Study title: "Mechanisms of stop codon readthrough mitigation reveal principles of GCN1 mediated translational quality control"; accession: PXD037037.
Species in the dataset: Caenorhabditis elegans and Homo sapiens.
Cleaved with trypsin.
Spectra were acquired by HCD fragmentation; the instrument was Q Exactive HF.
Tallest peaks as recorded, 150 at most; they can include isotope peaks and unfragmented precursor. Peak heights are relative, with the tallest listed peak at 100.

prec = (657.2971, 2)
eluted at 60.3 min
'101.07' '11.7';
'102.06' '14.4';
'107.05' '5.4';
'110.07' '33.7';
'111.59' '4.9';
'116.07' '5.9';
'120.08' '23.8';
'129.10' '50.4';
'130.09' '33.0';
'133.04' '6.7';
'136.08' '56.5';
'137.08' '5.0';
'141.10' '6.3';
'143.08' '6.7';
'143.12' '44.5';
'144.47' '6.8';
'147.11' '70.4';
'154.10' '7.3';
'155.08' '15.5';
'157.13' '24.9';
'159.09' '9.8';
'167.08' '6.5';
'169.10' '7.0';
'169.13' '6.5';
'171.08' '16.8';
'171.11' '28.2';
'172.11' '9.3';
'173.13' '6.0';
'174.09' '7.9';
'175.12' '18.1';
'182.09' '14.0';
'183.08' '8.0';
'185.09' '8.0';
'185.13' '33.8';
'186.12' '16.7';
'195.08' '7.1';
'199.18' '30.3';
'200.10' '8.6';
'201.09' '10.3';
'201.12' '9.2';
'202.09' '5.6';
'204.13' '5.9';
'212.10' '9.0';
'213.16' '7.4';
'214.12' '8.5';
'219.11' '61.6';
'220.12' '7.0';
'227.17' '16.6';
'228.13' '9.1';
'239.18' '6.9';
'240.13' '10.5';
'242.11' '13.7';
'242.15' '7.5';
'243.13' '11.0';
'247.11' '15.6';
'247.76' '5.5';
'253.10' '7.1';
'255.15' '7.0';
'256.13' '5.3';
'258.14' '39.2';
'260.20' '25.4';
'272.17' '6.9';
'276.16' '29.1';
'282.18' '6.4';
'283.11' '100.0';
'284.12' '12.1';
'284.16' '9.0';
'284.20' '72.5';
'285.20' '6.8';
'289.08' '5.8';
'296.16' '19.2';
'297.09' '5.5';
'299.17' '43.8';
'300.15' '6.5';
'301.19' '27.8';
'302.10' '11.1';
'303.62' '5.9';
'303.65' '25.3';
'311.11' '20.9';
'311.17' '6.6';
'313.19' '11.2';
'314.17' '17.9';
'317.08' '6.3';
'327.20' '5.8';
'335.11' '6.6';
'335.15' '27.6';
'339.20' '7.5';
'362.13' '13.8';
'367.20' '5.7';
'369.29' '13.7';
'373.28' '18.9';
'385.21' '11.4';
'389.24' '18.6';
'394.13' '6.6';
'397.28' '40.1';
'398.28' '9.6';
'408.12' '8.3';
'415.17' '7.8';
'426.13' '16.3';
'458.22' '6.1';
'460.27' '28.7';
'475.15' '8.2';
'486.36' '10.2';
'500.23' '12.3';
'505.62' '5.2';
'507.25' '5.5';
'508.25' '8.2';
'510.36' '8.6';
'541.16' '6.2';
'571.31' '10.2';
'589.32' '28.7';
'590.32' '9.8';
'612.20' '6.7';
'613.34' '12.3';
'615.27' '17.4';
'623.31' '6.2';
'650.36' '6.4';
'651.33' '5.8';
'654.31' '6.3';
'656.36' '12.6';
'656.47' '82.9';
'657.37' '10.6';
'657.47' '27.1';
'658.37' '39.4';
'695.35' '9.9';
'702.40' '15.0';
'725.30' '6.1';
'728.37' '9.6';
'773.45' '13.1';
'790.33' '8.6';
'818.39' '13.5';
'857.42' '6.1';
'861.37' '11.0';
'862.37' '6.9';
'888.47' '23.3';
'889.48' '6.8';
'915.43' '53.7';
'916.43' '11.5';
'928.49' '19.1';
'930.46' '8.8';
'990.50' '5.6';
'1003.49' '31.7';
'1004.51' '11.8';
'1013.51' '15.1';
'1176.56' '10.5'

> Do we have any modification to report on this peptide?
Yes, namely oxidation on M1.

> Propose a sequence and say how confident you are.
1. M(+15.99)YDDAIEAIEK	99%

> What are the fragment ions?
147.11,y1+
276.16,y2+
389.24,y3+
460.27,y4+
589.32,y5+
702.40,y6+
773.45,y7+
888.47,y8+
1003.49,y9+
311.11,b2+
426.13,b3+
541.16,b4+
612.20,b5+
129.10,y1-H2O+
130.09,y1-NH3+
258.14,y2-H2O+
571.31,y5-H2O+
247.11,b2-CH4SO+
362.13,b3-CH4SO+
408.12,b3-H2O+
790.33,b7-CH4SO+
283.11,a2+
296.16,internal AIE-H2O
300.15,internal DAI
302.10,internal DDA
314.17,internal AIE
385.21,internal AIEA
394.13,internal YDD
102.06,immonium E
136.08,immonium Y
137.08,immonium Y isotope
889.48,y8+ isotope
Probably mixed in: QALAYLEQSYK, 2+, precursor 657.34. Ions: b2+ 200.10, b3+ 313.19, y5+ 654.31, y7+ 930.46, b9+ 1004.51